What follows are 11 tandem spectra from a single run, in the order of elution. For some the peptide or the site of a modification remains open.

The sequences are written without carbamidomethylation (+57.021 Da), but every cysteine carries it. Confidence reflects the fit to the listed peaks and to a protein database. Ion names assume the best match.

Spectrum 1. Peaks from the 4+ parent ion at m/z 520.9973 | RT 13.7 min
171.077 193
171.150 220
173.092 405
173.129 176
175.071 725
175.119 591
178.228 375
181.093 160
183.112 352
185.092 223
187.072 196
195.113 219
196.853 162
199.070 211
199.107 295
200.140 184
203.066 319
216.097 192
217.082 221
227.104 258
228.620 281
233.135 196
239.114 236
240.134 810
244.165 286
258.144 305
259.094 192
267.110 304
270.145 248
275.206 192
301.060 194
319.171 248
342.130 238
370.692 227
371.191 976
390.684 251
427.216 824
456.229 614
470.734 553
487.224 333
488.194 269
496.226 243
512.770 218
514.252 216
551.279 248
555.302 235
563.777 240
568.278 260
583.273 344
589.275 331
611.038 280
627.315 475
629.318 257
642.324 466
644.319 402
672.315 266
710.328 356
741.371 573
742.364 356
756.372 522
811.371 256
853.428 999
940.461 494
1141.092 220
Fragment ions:
175.119: y1 +R
319.171: y3 +GS
456.229: y4 +H
228.620: y4++
555.302: y5 +V
642.324: y6 +S
756.372: y7 +N
853.428: y8 +P
427.216: y8++
940.461: y9 +S
470.734: y9++
589.275: y17+++
203.066: b2 +DS
811.371: b8-H2O
175.071: a2
Call: DSLSTHTSPSQSPNSVHGSR
Match probability: 99%
Bond coverage: 10 of 19

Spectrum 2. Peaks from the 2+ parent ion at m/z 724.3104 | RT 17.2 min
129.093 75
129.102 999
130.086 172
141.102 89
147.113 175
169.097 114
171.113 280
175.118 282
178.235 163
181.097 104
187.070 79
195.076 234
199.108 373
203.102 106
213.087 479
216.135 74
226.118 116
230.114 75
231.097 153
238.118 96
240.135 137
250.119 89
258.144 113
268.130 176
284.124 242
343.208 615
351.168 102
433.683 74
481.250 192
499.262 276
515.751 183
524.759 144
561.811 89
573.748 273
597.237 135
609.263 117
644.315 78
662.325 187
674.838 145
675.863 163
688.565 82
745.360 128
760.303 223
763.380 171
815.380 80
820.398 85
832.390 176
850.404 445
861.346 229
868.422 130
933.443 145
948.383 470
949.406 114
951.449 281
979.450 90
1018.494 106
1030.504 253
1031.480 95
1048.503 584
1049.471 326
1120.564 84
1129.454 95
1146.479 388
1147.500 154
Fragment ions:
175.118: y1 +R
343.208: y3 +PA
597.237: y5 +SS[Phospho]
760.303: y6 +Y
861.346: y7 +T
948.383: y8 +S
1146.479: y10 +PT
573.748: y10++
609.263: y11++ +A
231.097: b2 +ET
499.262: y5-H3PO4
662.325: y6-H3PO4
763.380: y7-H3PO4
850.404: y8-H3PO4
951.449: y9-H3PO4
1048.503: y10-H3PO4
1129.454: y10-NH3
524.759: y10-H3PO4++
213.087: b2-H2O
284.124: b3-H2O
203.102: a2
141.102: int AP-CO
169.097: int AP
171.113: int PT-CO
181.097: int PT-H2O
199.108: int PT
Call: ETAPTSTYSS[Phospho]PAR
Match probability: 85%
Lower-ranked matches: ETAPTSTYS[Phospho]SPAR, 15%
Bond coverage: 8 of 12

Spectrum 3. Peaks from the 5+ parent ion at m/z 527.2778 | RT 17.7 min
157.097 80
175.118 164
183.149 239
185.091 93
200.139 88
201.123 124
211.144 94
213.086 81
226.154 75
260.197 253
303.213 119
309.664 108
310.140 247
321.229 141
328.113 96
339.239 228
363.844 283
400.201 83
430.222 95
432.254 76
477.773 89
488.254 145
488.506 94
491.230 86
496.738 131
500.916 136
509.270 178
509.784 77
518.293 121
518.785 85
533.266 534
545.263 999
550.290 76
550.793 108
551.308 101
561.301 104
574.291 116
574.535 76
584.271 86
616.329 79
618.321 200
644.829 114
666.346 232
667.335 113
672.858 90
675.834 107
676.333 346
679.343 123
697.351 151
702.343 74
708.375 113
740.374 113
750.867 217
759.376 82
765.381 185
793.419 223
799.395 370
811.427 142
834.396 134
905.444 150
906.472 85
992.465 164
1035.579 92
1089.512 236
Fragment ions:
175.118: y1 +R
303.213: y2 +K
432.254: y3 +E
561.301: y4 +E
618.321: y5 +G
309.664: y5++
834.396: y7 +SE
992.465: y9 +SA
496.738: y9++
1089.512: y10 +P
545.263: y10++
363.844: y10+++
644.829: y12++ +AK
430.222: y12+++
702.343: y13++ +D
750.867: y14++ +P
500.916: y14+++
799.395: y15++ +P
533.266: y15+++
765.381: y21+++
226.154: b2 +KP
339.239: b3 +I
666.346: b6 +PDD
1035.579: b9 +QKL
518.293: b9++
672.858: b12++ +PPD
708.375: b13++ +A
321.229: b3-H2O
509.784: b9-NH3++
157.097: int PS-CO
183.149: int PI-CO
185.091: int PS
200.139: int AK
211.144: int PI
213.086: int PD
310.140: int PPD
328.113: int PDD
509.270: int PPDAK
584.271: int PDDQK
697.351: int PDDQKL
Call: KPIPDDQKLPPDAKPSASEGEEKR
Match probability: 99%
Bond coverage: 16 of 23

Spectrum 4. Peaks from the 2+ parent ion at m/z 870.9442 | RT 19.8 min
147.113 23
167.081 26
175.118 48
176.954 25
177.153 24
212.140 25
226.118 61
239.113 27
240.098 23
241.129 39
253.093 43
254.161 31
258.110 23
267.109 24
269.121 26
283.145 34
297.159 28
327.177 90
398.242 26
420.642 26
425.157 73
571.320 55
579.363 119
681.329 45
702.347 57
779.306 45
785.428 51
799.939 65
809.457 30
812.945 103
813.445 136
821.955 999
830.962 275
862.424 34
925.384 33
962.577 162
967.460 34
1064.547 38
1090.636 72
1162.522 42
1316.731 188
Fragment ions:
175.118: y1 +R
579.363: y5
962.577: y9
1090.636: y10 +Q
1316.731: y12 +PE
425.157: b3 +TRS[Phospho]
779.306: b6 +PEQ
1162.522: b10
254.161: y2-H2O
241.129: b2-NH3
327.177: b3-H3PO4
681.329: b6-H3PO4
1064.547: b10-H3PO4
821.955: p-H3PO4++
862.424: p-NH3++
226.118: int QP
240.098: int EQ-H2O
258.110: int EQ
Call: TRS[Phospho]PEQPGTKPPLPR
Match probability: 90%
Bond coverage: 5 of 14

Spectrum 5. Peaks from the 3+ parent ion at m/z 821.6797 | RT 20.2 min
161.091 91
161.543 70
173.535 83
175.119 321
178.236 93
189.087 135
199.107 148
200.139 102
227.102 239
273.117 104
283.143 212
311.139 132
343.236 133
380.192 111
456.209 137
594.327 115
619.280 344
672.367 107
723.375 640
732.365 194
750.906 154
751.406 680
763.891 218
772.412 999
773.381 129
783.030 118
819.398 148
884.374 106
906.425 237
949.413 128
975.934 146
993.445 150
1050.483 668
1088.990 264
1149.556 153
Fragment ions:
175.119: y1 +R
619.280: y6
732.365: y7 +L
819.398: y8 +S
906.425: y9 +S
993.445: y10 +S
1050.483: y11 +G
1149.556: y12 +V
189.087: b2 +ST
273.117: y5-NH3++
975.934: y20-H3PO4++
1088.990: y22-H3PO4++
161.091: a2
Call: STPESGES[Phospho]DKESVGSSSLGNEGSR
Match probability: 35%
Lower-ranked matches: STPES[Phospho]GESDKESVGSSSLGNEGSR, 35%; STPESGESDKES[Phospho]VGSSSLGNEGSR, 25%

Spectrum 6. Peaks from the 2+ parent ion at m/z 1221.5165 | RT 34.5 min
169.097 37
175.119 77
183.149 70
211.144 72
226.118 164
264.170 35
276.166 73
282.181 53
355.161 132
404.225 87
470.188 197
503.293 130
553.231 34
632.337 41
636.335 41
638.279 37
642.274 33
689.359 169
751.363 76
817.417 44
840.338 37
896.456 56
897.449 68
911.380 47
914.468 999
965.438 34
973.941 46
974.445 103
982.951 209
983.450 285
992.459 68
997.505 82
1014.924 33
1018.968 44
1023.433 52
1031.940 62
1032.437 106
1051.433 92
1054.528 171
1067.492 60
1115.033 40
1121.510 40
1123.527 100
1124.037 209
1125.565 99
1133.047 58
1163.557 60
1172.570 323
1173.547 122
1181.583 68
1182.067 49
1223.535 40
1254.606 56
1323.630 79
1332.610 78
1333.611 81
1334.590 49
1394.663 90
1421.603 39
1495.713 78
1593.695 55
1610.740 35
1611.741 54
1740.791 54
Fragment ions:
175.119: y1 +R
276.166: y2 +T
404.225: y3 +Q
503.293: y4 +V
632.337: y5 +E
689.359: y6 +G
817.417: y7 +Q
914.468: y8 +P
1223.535: y11 +AGT[Phospho]
211.144: b2 +LP
282.181: b3 +A
636.335: b6 +PQE
751.363: b7 +D
896.456: y8-H2O
897.449: y8-NH3
997.505: y9-H3PO4
1054.528: y10-H3PO4
1125.565: y11-H3PO4
1254.606: y12-H3PO4
1421.603: y13-H3PO4
1593.695: y15-H3PO4
1031.940: y19-H3PO4++
264.170: b3-H2O
992.459: b10-H3PO4
1121.510: b11-H3PO4
183.149: a2
169.097: int PA
226.118: int PQ
355.161: int PQE
470.188: int PQED
638.279: int PAPQED
642.274: int PQEDTA
1032.437: y19-H3PO4++ isotope
Call: LPAPQEDTAS[Phospho]EAGT[Phospho]PQGEVQTR
Match probability: 85%
Lower-ranked matches: LPAPQEDT[Phospho]ASEAGT[Phospho]PQGEVQTR, 15%
Bond coverage: 13 of 21

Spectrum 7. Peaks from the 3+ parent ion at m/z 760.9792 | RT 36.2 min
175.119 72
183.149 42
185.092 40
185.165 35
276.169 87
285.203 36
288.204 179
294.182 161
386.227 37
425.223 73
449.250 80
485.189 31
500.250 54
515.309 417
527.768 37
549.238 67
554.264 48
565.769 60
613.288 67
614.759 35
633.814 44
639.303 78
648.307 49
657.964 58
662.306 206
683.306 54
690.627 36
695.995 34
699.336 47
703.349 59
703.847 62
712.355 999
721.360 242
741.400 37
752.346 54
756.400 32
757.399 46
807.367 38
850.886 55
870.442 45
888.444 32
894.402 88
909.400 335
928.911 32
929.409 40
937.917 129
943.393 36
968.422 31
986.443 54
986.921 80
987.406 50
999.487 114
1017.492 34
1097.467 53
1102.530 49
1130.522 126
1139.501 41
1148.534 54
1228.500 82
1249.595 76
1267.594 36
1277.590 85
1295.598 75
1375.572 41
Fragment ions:
175.119: y1 +R
276.169: y2 +T
386.227: y6++
449.250: y8-H3PO4++
683.306: y12-NH3++
943.393: y17-H3PO4++
986.921: y18-H3PO4++
183.149: a2
Call: LPSS[Phospho]SSEMGSQDGS[Phospho]PLRETR
Match probability: 30%
Lower-ranked matches: LPSSS[Phospho]SEMGSQDGS[Phospho]PLRETR, 25%; LPSSSS[Phospho]EMGSQDGS[Phospho]PLRETR, 15%; LPSSSSEMGS[Phospho]QDGS[Phospho]PLRETR, 10%

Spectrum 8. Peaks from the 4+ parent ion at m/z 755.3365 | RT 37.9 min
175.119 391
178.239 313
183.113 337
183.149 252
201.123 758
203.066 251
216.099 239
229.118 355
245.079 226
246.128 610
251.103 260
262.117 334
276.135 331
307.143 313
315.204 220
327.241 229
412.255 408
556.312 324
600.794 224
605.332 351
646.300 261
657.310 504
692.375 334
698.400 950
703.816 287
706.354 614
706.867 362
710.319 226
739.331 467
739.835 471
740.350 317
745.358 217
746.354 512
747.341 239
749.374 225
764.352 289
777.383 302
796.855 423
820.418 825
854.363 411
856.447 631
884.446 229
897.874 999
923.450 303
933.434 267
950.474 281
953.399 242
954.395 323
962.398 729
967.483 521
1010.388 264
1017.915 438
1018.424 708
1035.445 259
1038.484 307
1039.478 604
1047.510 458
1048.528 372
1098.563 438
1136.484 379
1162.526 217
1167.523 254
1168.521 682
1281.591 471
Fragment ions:
315.204: y3 +PAK
412.255: y4 +P
556.312: y6 +SG
884.446: y9 +GRD
1047.510: y10 +Y
1162.526: y11 +D
646.300: y12++ +E
703.816: y13++ +D
739.331: y14++ +A
796.855: y15++ +D
854.363: y16++ +D
897.874: y17++ +S
962.398: y18++ +E
327.241: b3 +KVV
605.332: b5 +DY
692.375: b6 +S
820.418: b7 +Q
967.483: b8 +F
201.123: y2-NH3
953.399: y18-H2O++
1017.915: y19-NH3++
950.474: b8-NH3
739.835: y14++ isotope
1018.424: y19-NH3++ isotope
Call: KVVDYSQFQESDDADEDYGRDSGPPAK
Match probability: 99%
Bond coverage: 18 of 26

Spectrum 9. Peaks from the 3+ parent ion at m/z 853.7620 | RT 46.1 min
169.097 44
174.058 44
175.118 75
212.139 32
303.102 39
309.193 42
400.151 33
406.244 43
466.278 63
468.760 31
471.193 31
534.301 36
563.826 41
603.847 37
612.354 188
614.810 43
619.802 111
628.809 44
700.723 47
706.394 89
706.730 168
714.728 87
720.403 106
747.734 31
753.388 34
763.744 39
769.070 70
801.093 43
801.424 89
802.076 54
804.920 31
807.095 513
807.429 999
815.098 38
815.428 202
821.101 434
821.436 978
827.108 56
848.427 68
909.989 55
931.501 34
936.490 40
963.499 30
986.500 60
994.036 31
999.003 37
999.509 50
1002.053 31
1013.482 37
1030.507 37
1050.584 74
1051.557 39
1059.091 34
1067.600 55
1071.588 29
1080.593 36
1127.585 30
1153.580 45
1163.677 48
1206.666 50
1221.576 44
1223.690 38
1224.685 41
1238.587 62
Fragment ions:
175.118: y1 +R
466.278: y4 +PPP
563.826: y11++
1223.690: y12 +P
612.354: y12++
174.058: b1 +[Acetyl]-M
303.102: b2 +E
400.151: b3 +P
471.193: b4 +A
1013.482: b9
1206.666: y12-NH3
603.847: y12-NH3++
1238.587: b11-H3PO4
619.802: b11-H3PO4++
821.101: p-H3PO4+++
821.436: p-H3PO4+++ isotope
1224.685: y12 isotope
Call: [Acetyl]-MEPALGSERRS[Phospho]PPGPGVPRPPPR
Match probability: 85%
Bond coverage: 9 of 22

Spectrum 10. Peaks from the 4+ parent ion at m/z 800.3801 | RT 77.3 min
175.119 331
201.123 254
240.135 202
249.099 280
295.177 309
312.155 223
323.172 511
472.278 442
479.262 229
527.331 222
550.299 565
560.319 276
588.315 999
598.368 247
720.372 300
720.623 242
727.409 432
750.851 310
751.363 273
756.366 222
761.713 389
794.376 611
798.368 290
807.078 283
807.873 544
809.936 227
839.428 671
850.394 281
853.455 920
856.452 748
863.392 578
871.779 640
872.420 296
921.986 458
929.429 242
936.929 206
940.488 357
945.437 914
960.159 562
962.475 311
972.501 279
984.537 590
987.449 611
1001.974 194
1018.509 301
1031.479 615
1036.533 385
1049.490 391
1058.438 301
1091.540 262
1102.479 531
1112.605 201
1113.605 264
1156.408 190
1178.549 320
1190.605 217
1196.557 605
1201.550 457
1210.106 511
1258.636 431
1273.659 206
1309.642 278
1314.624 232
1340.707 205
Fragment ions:
175.119: y1 +R
850.394: y7
987.449: y8 +H
1102.479: y9 +D
1201.550: y10 +V
1314.624: y11 +I
750.851: y13++ +GE
807.873: y14++ +N
945.437: y16++ +FQ
1001.974: y17++ +I
479.262: b4
240.135: b4++
550.299: b5 +A
1049.490: b10
1196.557: b11 +F
1309.642: b12 +I
863.392: y15-NH3++
936.929: y16-NH3++
1031.479: b10-H2O
1178.549: b11-H2O
201.123: a2
Call: DLLHAPEEGSFIFQNGEIVDHSEESKDR
Match probability: 99%
Bond coverage: 13 of 27

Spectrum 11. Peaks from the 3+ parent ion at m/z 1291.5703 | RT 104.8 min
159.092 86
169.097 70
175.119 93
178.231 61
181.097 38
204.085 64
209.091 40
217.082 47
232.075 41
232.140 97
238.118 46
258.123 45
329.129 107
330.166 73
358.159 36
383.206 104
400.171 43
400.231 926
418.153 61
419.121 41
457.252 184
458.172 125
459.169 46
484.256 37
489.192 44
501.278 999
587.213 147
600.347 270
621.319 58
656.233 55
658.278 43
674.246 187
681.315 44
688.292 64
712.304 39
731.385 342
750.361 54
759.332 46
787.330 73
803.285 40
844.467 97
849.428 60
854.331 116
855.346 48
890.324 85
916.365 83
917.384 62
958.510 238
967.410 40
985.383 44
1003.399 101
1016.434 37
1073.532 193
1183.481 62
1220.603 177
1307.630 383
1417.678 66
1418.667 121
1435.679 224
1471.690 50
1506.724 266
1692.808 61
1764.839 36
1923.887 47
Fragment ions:
175.119: y1 +R
232.140: y2 +G
400.231: y4 +PA
501.278: y5 +T
600.347: y6 +V
731.385: y7 +M
844.467: y8 +L
958.510: y9 +N
1073.532: y10 +D
1220.603: y11 +F
1307.630: y12 +S
1435.679: y13 +Q
1506.724: y14 +A
1692.808: y15 +W
1923.887: y17 +CA
217.082: b2 +TD
330.166: b3 +I
658.278: b6 +PAC
787.330: b7 +E
916.365: b8 +E
1003.399: b9 +S
383.206: y4-NH3
484.256: y5-NH3
1417.678: y13-H2O
1418.667: y13-NH3
985.383: b9-H2O
1183.481: b11-H3PO4
759.332: a7
169.097: int PA
232.075: int AC
258.123: int AW
329.129: int PAC
358.159: int EEV
418.153: int CAW
419.121: int CEE
458.172: int PACE
489.192: int CAWA
587.213: int PACEE
674.246: int PACEES
159.092: W immonium
Call: TDIPACEESPT[Phospho]PTLEEVCAWAQSFDNLMVTPAGR
Match probability: 80%
Lower-ranked matches: TDIPACEESPTPT[Phospho]LEEVCAWAQSFDNLMVTPAGR, 10%; TDIPACEES[Phospho]PTPTLEEVCAWAQSFDNLMVTPAGR, 10%

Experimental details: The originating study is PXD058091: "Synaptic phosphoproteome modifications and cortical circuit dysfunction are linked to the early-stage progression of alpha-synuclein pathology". Species: Mus musculus. Recorded for this sample: strain: C57; material: sensorimotor cortex homogenate; treatment: alpha-synuclein preformed fibrils; time: 3 months post-injection; extract: phosphopeptide enrichment (PolyMAC). Proteins were digested with trypsin. MS instrument: Orbitrap Fusion Lumos | fragmentation: HCD.